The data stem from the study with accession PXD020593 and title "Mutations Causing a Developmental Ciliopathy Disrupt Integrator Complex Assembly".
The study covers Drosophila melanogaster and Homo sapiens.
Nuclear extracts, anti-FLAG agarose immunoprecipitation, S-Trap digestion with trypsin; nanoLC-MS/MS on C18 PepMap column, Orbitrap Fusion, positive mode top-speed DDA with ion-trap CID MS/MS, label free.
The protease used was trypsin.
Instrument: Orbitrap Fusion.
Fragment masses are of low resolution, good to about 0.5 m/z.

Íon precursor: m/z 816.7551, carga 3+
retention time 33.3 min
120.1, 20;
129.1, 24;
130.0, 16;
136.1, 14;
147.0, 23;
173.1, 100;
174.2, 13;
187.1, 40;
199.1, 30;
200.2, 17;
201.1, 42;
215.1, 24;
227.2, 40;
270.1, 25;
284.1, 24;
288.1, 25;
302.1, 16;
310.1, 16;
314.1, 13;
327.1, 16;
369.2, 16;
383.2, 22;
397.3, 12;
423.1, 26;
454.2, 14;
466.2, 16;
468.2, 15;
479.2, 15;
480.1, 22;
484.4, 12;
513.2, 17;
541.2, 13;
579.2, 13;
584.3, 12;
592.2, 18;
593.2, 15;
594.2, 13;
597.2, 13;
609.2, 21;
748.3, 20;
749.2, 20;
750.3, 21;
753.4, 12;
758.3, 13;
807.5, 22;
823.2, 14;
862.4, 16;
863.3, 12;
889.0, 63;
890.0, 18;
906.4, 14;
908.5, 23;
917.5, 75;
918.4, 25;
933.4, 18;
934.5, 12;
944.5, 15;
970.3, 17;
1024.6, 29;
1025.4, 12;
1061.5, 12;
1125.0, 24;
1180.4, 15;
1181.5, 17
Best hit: TVSLTLGPGDTILTC(cam)HLMDLYK (prob. 99%)
Mods: carbamidomethylation on C15
Elemental formula: C108H178N26O34S2
Theoretical neutral mass: 2447.2440 Da
Backbone bonds with an ion: 8 of 21
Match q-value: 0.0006
From protein: LD30416p (l(2)05287, Q95RG7)
Residues: 97-118
Explained peaks:
y1-H2O: 129.1
imm Y: 136.1
y1: 147.0
a2: 173.1
b2: 201.1
b3-H2O or y4^2: 270.1
b3: 288.1
y2: 310.1
b4-H2O: 383.2
y3: 423.1
b6-H2O: 597.2
y20^3: 750.3
y15^2: 889.0
y16^2: 917.5
y18^2 or b11-H2O: 1024.6
y20^2: 1125.0
y9: 1180.4